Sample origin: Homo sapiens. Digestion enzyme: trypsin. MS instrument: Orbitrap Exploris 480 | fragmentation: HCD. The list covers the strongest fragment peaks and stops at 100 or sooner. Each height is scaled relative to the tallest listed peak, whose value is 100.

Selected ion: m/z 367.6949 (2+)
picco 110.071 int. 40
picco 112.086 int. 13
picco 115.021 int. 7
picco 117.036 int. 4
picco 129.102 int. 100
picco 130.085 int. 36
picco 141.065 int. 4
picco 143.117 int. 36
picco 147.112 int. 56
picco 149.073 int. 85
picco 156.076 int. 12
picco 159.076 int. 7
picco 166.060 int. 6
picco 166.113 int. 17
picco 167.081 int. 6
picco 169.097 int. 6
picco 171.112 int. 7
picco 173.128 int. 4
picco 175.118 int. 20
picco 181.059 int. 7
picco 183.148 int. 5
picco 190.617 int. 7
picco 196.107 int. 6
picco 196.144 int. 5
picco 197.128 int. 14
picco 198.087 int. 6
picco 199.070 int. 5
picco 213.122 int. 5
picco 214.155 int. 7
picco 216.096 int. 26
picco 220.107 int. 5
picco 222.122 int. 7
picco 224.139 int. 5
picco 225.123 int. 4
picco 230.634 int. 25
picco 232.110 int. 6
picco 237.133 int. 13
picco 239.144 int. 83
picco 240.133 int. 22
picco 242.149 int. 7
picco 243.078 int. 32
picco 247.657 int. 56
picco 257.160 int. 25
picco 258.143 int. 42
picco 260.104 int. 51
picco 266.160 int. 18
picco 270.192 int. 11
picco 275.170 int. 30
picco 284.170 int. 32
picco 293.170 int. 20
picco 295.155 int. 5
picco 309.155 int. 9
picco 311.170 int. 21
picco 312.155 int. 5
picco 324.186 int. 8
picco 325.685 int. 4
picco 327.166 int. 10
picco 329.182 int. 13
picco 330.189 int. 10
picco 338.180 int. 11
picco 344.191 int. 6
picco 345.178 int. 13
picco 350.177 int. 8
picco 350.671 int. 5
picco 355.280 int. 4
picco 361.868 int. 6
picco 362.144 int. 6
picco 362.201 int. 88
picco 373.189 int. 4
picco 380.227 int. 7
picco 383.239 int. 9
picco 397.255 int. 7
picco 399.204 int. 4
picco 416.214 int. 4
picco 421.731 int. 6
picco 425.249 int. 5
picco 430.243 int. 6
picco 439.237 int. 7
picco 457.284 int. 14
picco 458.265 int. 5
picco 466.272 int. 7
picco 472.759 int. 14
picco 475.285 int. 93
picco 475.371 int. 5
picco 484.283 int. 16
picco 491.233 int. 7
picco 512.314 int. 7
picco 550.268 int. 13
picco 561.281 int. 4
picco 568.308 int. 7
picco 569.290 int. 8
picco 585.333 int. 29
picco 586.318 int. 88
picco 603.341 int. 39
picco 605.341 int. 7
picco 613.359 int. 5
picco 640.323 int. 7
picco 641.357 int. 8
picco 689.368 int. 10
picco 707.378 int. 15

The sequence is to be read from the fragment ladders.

Converting the precursor at m/z 367.6949 (2+) to neutral mass gives 733.375 Da.

We read the y series from the C-terminus, starting from water plus a proton (19.018):
y1 147.112: +128.094 = K
y2 275.170: +128.058 = Q
y3 362.201: +87.031 = S
y5 550.268: +188.067 = a gap that could be G + M, or S + T
Gap between the last y ion and the whole peptide (MH+): 184.11 = a gap that could be A + L/I

b ions in order from the N-terminus, measured from a proton (1.007):
b? 242.149: +241.142 = a gap that could be L/I + Q
b? 373.189: +131.040 = M
Subtracting water and the last b ion from MH+: 343.18 = a gap (residues unknown)

From b 242.149, y 550.268 and the neutral mass: 57.03 = G

That gives [gap 184.11]GMSQK; these steps do not settle the rest.

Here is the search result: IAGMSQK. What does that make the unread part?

- IA: calculated 184.121, observed 184.11
Peptide mass: 733.379 Da (calculated).

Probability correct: 90%
Explained peaks:
  129.102 y1-H2O
  130.085 y1-NH3
  147.112 y1
  214.155 a3
  224.139 b3-H2O
  242.149 b3
  257.160 y2-H2O
  258.143 y2-NH3
  275.170 y2
  344.191 y3-H2O
  345.178 y3-NH3
  362.201 y3
  373.189 b4
  550.268 y5